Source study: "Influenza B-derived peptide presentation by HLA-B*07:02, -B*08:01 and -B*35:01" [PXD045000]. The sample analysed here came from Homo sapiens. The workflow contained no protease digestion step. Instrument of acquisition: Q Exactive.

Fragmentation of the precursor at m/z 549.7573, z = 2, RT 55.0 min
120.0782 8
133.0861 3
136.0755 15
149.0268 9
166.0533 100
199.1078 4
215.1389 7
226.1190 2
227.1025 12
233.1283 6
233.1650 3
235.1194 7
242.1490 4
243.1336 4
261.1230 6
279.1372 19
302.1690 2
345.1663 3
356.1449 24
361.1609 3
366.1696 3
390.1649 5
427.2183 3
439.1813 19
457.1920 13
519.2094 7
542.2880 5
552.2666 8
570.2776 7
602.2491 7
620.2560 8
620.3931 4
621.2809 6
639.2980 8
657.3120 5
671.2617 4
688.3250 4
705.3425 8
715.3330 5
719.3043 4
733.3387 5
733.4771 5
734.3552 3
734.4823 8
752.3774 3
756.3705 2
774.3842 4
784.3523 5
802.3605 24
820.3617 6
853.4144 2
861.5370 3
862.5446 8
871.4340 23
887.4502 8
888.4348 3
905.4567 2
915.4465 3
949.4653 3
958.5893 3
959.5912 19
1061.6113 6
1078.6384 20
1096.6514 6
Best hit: YPEETLSLM[Oxidation]
Reliability: 99%
PTMs: oxidation on M9 | Precursor mass error: +4.5 ppm | Intensity explained: 52% | Bond coverage: 7 of 8 | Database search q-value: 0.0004 | Source protein: DNA-dependent protein kinase catalytic subunit (PRKDC, P78527) | Protein positions: 3475-3483 | Observed mass: 1097.500 Da | Residues the ladder does not order: Y1-P2
Peaks accounted for: 136.0755 Imm-Y, 166.0533 y1, 215.1389 y2-CH4SO, 233.1283 a2, 261.1230 b2, 279.1372 y2, 302.1690 y3-CH4SO, 356.1449 int. PEE, 366.1696 y3, 390.1649 b3, 457.1920 int. PEET, 519.2094 b4, 570.2776 int. PEETL, 602.2491 b5-H2O, 620.2560 b5, 657.3120 int. PEETLS, 705.3425 a6, 715.3330 b6-H2O, 733.3387 b6, 774.3842 y7-CH4SO, 802.3605 b7-H2O, 915.4465 b8-H2O